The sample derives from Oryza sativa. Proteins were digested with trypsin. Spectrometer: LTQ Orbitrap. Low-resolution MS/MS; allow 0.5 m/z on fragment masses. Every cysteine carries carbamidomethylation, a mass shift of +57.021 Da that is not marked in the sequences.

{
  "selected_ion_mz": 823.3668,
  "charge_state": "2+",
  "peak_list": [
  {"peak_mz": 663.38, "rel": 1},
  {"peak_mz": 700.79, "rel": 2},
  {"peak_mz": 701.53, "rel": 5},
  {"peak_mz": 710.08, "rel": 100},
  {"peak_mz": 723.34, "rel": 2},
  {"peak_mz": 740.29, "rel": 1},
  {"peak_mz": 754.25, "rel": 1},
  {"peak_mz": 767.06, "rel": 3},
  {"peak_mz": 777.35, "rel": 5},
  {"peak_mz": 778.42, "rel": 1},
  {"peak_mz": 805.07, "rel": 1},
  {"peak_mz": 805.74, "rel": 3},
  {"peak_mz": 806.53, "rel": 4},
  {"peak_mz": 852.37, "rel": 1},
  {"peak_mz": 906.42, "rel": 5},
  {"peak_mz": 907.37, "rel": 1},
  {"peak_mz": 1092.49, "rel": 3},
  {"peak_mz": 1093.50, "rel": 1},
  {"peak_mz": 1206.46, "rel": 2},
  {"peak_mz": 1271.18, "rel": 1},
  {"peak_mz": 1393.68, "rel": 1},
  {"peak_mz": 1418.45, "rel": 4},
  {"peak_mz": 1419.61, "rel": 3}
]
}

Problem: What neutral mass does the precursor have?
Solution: 1644.719 Da, found by subtracting 1.00728 from the m/z and multiplying the difference by 2.

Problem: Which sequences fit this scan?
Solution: LNPDNWENCENLK (confidence 0.99)

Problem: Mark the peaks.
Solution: 777.35 (y6), 906.42 (y7 +E), 1092.49 (y8 +W), 1418.45 (y11 +PDN), 710.08 (y11^2), 767.06 (y12^2 +N), 740.29 (b6), 723.34 (b6-17), 852.37 (b7-17), 778.42 (y6 M+1), 907.37 (y7 M+1), 1093.50 (y8 M+1), 1419.61 (y11 M+1)

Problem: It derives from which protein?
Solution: Acireductone dioxygenase 1 (ARD1, A1L4T4), residues 52 to 64 (not unique: other genes encoding it, 1).

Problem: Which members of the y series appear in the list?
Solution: y6, y7, y8, y11 and y12.

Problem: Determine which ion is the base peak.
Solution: m/z 710.08 is labelled y11^2, which refers to the last 11 residues (PDNWENCENLK), charge 2+.

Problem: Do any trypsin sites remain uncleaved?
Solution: None.